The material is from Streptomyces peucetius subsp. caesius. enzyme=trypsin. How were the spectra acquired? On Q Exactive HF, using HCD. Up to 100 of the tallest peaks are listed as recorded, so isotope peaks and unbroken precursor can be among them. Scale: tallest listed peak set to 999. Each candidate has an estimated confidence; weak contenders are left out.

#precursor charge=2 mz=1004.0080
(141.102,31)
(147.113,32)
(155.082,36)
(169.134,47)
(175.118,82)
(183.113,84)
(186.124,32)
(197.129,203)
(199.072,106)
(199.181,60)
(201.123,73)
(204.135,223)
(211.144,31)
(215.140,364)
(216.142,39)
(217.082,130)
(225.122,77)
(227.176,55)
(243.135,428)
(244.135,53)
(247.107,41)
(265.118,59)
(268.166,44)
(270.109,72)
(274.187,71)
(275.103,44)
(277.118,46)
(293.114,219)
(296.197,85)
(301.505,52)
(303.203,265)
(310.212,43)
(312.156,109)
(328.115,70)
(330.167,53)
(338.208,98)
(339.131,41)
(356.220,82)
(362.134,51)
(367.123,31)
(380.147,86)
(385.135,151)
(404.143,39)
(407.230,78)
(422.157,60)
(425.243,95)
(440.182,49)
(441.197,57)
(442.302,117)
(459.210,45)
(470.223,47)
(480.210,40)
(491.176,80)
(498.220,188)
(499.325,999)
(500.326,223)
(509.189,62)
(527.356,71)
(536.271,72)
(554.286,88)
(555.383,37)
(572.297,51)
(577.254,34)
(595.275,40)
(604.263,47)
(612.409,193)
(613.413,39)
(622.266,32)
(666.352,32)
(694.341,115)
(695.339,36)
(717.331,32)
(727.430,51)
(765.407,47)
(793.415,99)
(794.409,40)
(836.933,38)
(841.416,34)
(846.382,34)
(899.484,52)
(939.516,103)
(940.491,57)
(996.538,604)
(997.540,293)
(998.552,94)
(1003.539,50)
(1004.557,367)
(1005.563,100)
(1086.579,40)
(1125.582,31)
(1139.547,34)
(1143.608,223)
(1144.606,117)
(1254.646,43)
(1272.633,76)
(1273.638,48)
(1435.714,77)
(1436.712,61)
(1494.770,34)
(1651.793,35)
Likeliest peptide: ELLSEYEFPGDDLPVVK(+57.02) [75%] / none of these [25%]
Measured neutral mass: 2006.001 Da
Ion assignments: 204.135 y1; 303.203 y2; 499.325 y4; 612.409 y5; 727.430 y6; 899.484 y8; 996.538 y9; 1143.608 y10; 1435.714 y12; 1651.793 y14; 243.135 b2; 356.220 b3; 572.297 b5; 186.124 y1-H2O; 1254.646 y11-H2O; 225.122 b2-H2O; 338.208 b3-H2O; 425.243 b4-H2O; 554.286 b5-H2O; 846.382 b7-H2O; 215.140 a2; 155.082 internal PG; 169.134 internal PV-CO; 183.113 internal LS-H2O; 197.129 internal PV; 199.072 internal SE-H2O; 199.181 internal LL-CO; 201.123 internal LS; 211.144 internal LP; 217.082 internal SE; 227.176 internal LL; 265.118 internal EY-CO; 270.109 internal PGD; 275.103 internal EY-H2O; 277.118 internal EF; 293.114 internal EY; 296.197 internal PVV; 310.212 internal LPV; 312.156 internal LSE-H2O; 330.167 internal LSE; 362.134 internal SEY-H2O; 380.147 internal SEY; 385.135 internal PGDD; 404.143 internal EYE-H2O; 422.157 internal EYE; 440.182 internal YEF; 441.197 internal DDLP; 498.220 internal PGDDL; 509.189 internal SEYE; 595.275 internal PGDDLP; 216.142 a2 iso1; 244.135 b2 iso1; 500.326 y4 iso1; 613.413 y5 iso1; 997.540 y9 iso1; 998.552 y9 iso2; 1144.606 y10 iso1; 1436.712 y12 iso1